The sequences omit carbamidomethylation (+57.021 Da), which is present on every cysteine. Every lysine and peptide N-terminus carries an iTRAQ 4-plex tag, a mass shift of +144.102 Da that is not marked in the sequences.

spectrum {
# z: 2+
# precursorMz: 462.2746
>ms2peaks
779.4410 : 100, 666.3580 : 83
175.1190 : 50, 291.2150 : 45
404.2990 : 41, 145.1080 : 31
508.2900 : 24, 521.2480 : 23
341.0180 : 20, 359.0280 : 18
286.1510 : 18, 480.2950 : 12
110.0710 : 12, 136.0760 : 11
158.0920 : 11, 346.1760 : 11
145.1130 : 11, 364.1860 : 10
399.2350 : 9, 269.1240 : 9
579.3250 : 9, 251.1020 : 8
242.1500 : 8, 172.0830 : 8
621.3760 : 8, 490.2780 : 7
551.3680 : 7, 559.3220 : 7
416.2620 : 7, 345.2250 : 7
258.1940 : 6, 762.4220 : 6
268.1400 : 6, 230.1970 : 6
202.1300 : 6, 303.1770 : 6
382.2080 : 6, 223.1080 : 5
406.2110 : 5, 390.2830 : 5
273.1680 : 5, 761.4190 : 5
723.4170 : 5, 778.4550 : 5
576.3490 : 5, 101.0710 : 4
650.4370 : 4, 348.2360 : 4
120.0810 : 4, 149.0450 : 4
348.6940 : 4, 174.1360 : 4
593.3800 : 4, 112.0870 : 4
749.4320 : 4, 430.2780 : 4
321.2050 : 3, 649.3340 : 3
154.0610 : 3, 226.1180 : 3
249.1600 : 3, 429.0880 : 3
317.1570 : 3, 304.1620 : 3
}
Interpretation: LSFSGLR, probability 75%
Observed mass: 922.535 Da
Explained peaks: 175.1190 y1, 666.3580 y6, 258.1940 b1, 345.2250 b2, 579.3250 b4, 749.4320 b6, 158.0920 y1-17, 649.3340 y6-17, 230.1970 a1, 112.0870 Imm-R-17, 120.0810 Imm-F, 145.1080 whole tag

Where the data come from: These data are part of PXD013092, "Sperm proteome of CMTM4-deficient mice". This sample is of Mus musculus origin. Sample conditions: material: sperm; itraq mix: Cmtm4 knockout and wild type. The proteins were cleaved with trypsin. Instrument for these spectra: Q Exactive.